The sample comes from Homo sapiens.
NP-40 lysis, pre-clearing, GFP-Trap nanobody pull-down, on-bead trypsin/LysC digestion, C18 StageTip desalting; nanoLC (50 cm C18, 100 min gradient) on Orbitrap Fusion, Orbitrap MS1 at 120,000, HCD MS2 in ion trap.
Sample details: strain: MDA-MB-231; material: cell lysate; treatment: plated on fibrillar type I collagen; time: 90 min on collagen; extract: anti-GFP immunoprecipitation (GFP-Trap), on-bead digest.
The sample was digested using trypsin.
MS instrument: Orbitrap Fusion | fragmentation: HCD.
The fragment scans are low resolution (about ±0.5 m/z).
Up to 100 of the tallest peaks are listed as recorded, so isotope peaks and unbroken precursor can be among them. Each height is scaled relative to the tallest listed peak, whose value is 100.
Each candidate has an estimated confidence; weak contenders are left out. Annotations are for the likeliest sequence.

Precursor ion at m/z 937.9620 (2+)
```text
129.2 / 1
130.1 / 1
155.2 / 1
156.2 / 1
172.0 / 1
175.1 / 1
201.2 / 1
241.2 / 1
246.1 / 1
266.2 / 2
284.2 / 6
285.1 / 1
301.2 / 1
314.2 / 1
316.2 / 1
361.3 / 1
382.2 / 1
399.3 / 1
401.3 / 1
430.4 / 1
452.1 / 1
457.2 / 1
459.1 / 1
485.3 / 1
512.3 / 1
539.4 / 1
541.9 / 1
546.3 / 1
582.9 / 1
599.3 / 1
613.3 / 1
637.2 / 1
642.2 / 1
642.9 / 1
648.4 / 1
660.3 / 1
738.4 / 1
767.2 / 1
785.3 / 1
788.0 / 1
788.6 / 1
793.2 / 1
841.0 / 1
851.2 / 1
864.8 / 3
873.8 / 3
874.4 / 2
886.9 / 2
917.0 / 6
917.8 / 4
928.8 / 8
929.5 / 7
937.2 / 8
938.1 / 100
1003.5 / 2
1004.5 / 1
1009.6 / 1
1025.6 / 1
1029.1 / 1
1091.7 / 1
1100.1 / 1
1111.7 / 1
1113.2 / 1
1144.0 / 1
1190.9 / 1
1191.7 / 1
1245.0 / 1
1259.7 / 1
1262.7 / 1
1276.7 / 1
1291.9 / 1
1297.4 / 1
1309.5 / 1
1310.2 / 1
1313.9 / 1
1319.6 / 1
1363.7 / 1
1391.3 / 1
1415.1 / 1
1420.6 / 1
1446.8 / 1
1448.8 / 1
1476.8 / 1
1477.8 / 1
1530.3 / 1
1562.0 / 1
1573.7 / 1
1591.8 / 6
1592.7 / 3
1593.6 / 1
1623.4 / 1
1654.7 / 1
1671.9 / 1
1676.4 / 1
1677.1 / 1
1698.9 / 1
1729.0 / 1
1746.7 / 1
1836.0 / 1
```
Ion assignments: y(2) +HK at 284.2 | y(3) +D at 399.3 | y(4) +L at 512.3 | y(5) +S at 599.3 | y(6) +W at 785.3 | y(10) at 1262.7 | y(12)++ +GR at 738.4 | y(13)++ +V at 788.0 | b(3) +GQD at 301.2 | b(5) +VG at 457.2 | b(6) +R at 613.3 | b(9) +YQV at 1003.5 | b(11) +SW at 1276.7 | b(12) +S at 1363.7 | b(13) +L at 1476.8 | b(14) +D at 1591.8 | b(15)++ +H at 864.8 | y(1)-H2O at 129.2 | y(1)-NH3 at 130.1 | y(2)-H2O at 266.2 | y(14)-H2O at 1671.9 | b(11)-NH3 at 1259.7 | b(14)-H2O at 1573.7 | precursor-H2O++ at 928.8 | b(9) isotope at 1004.5 | b(13) isotope at 1477.8 | b(14) isotope at 1592.7
Top hit: GQDVGRYQVSWSLDHK
Certainty: almost certain, 99%
PTMs: none
Molecular formula: C82H123N25O26
Calculated mass: 1873.9071 Da
Mass error: +1.2 ppm
Matched intensity: 20%
Cleavages seen: 11 of 15
From protein: Translocon-associated protein subunit delta (SSR4, P51571)
Protein positions: 80-95
Residues whose order the peaks leave open: G1-D3, Y7-V9